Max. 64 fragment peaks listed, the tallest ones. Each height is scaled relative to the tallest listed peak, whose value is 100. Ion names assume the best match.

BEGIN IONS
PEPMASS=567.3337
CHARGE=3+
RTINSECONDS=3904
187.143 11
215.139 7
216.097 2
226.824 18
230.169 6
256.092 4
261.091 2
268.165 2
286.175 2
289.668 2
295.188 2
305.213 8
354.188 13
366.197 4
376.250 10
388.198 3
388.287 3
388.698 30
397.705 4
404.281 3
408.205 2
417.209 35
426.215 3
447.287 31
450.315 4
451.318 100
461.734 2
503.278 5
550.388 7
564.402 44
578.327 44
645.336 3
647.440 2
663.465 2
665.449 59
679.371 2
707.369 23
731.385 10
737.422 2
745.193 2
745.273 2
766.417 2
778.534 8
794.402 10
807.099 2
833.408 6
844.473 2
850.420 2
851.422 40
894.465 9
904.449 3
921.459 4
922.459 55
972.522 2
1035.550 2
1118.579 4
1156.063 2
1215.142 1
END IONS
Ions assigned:
- 451.318: y_1
- 564.402: y_2
- 665.449: y_3
- 778.534: y_4
- 376.250: b_1
- 447.287: b_2
- 578.327: b_3
- 707.369: b_4
- 794.402: b_5
- 851.422: b_6
- 922.459: b_7
- 1035.550: b_8
- 647.440: y_3-18
- 833.408: b_6-18
- 904.449: b_7-18
- 1118.579: b_9-18
- 679.371: a_4
- 894.465: a_7
- 187.143: IT-28 internal
- 215.139: IT internal
- 216.097: SGA internal
- 261.091: ME internal
- 268.165: AIT-18 internal
- 286.175: AIT internal
- 305.213: cleaved tag
Best match: [TMTpro]-AAMESGAITLK[TMTpro]
Assignment confidence: near certain
Chemical formula: C62[13C]14H132N14[15N]4O22S
Theoretical neutral mass: 1698.9835 Da
Mass error: -2.5 ppm
Bonds covered: 10 of 10
Order taken from the database: none

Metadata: The sample was digested using trypsin. Instrument used: Orbitrap Fusion Lumos.